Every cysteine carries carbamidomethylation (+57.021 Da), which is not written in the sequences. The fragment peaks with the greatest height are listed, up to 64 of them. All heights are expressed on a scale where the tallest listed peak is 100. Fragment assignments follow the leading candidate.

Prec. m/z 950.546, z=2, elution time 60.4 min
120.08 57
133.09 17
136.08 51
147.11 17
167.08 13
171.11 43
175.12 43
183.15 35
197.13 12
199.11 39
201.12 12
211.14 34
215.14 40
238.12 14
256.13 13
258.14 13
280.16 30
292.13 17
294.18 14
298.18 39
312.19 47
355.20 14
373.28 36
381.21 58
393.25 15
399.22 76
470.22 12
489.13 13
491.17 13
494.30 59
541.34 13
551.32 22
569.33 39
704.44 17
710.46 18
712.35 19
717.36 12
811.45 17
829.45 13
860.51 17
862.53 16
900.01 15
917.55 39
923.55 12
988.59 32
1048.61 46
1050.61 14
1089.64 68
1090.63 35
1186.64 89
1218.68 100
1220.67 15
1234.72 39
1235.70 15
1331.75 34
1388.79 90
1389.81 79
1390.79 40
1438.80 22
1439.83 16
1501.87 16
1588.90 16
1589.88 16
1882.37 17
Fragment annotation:
147.11	y1
171.11	a2
183.15	int(PL-CO)
199.11	b2
201.12	int(LS)
211.14	int(PL)
258.14	int(SLG)
280.16	int(PLS-H2O)
294.18	b3-H2O
298.18	int(PLS)
312.19	b3
373.28	y3
381.21	b4-H2O
399.22	b4
494.30	b5-H2O
541.34	a6
551.32	b6-H2O
569.33	b6
704.44	y6
811.45	b8
900.01	y18(2+)
917.55	y9
988.59	y10
1089.64	y11
1218.68	y12
1331.75	y13
1388.79	y14
1501.87	y15
1588.90	y16
Candidates: {"TPLSLGIETAGGVMTVLIK": "99%"}
Modifications: none
Formula: C85H150N20O26S
Matched intensity: 55%
Bond coverage: 13 of 18
Observed mass: 1899.077 Da
Residues the ladder does not order: G11-V13, M14-V16

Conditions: The origin of the sample is Homo sapiens. Acquired with HCD fragmentation.